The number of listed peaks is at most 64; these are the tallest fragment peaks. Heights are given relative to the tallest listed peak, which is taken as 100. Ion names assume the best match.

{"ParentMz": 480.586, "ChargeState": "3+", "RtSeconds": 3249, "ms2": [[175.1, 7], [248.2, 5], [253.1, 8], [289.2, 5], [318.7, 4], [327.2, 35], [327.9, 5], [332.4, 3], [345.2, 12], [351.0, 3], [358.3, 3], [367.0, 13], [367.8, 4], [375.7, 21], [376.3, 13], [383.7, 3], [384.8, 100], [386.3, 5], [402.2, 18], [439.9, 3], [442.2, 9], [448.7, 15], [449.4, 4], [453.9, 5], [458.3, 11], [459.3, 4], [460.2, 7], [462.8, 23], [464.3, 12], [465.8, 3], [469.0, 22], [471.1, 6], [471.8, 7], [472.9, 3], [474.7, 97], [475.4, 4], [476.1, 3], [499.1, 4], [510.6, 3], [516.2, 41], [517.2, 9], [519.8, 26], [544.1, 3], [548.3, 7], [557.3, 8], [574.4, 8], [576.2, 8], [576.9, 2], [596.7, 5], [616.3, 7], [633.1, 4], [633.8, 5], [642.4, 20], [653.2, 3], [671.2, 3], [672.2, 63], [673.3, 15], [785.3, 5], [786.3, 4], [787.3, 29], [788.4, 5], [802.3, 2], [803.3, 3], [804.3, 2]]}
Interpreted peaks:
ion	m/z
y6²⁺	384.8
precursor-H2O³⁺	474.7
b4	672.2
y4	516.2
y5²⁺	327.2
b5	787.3
b7²⁺	519.8
b6²⁺	462.8
y6-H2O²⁺	375.7
y3	402.2
b4 isotope	673.3
b1	345.2
b2	458.3
y7²⁺	442.2
y4 isotope	517.2
b3	557.3
y9²⁺	548.3
y1	175.1
y2	289.2
b5 isotope	788.4
b2 isotope	459.3
Candidates, best first: {"[TMT6plex]-DIVDDHNLNR": "99%"}
PTMs: a TMT 6/10/11-plex tag on the N-terminus
Cleavages seen: 9 of 9
Protein match: ThiF family protein (PAPYR_6469, A0ABQ8UKV1)
Precursor neutral mass: 1438.736 Da
Order not fixed by the main ion series: none

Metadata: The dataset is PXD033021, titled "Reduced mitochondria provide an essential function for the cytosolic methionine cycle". Species: Paratrimastix pyriformis. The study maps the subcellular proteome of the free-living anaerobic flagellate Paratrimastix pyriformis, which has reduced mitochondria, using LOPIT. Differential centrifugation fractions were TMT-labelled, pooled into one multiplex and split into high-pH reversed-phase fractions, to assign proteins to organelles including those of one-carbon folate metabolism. Sample conditions: material: cells; tmt channels: differential centrifugation subcellular fractions (LOPIT). Digestion: trypsin. The peptide ions were fragmented by CID; the mass spectrometer was Orbitrap Fusion. Expect fragment mass errors of up to 0.5 m/z.